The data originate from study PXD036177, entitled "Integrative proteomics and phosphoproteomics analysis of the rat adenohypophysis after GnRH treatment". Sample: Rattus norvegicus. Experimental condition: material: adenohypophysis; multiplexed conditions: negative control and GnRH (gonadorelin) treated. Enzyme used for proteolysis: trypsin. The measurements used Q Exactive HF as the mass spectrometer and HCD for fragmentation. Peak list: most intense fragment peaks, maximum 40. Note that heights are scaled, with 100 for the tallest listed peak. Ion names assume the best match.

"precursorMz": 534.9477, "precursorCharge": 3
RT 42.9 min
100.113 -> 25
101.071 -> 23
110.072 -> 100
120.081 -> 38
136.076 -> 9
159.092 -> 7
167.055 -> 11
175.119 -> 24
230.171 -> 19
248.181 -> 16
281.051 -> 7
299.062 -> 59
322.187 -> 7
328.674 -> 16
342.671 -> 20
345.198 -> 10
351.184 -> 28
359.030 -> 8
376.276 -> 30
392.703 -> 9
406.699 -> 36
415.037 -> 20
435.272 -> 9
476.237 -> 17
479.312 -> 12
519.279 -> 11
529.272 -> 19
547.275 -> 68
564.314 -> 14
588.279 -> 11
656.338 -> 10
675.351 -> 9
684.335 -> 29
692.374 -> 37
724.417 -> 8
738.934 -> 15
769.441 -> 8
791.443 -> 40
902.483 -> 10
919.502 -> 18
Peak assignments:
m/z 101.071: imm Q
m/z 110.072: imm H
m/z 120.081: imm F
m/z 175.119: y1
m/z 230.171: whole tag
m/z 322.187: y2
m/z 342.671: b4++
m/z 345.198: b1
m/z 406.699: b5++
m/z 435.272: y3
m/z 476.237: b2
m/z 519.279: a3
m/z 529.272: parent-NH3+++
m/z 547.275: b3
m/z 564.314: y4
m/z 656.338: a4
m/z 675.351: y5-NH3
m/z 684.335: b4
m/z 692.374: y5
m/z 791.443: y6
m/z 919.502: y7
Peptide call: [TMT6plex]-DMAHQVQELFR, 99%
Chemical formula: C67[13C]4H112N19[15N]O20S
Monoisotopic mass: 1601.8187 Da
Mass error: +1.6 ppm
Intensity explained: 64%
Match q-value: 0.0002
Stretches of unproven order: none